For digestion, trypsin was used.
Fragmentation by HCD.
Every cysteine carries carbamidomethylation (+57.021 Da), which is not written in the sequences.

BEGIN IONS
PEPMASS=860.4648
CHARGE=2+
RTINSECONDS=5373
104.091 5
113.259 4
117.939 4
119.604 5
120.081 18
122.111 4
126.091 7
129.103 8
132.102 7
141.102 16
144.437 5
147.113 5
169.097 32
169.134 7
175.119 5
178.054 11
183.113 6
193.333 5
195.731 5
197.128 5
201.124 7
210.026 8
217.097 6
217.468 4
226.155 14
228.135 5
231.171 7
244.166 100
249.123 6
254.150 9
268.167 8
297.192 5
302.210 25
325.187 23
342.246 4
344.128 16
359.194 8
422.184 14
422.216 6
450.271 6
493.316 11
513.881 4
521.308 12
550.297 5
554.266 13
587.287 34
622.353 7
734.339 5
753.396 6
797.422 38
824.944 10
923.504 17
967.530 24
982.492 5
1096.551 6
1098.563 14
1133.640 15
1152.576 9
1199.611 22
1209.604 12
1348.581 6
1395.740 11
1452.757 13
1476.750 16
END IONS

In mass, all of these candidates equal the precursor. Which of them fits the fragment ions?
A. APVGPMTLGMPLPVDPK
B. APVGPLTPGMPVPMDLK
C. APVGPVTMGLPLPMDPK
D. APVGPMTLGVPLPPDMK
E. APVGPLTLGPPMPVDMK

APVGPVTMGLPLPMDPK, candidate C.

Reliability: confident
Annotation: 129.103 y_1-H2O; 141.102 a_2; 147.113 y_1; 169.097 b_2; 169.134 int(PV-CO); 183.113 int(VT-H2O); 197.128 int(PV); 201.124 int(VT); 226.155 y_2-H2O; 244.166 y_2; 254.150 int(PVG); 268.167 b_3; 297.192 a_4; 325.187 b_4; 344.128 int(PMD); 359.194 y_3; 450.271 int(PVGPV); 493.316 a_6; 521.308 b_6; 554.266 int(PLPMD); 587.287 y_5; 622.353 b_7; 753.396 b_8; 797.422 y_7; 824.944 y_16^2; 923.504 b_10; 967.530 y_9; 1098.563 y_10; 1133.640 b_12; 1199.611 y_11; 1395.740 y_13; 1452.757 y_14; 1476.750 b_15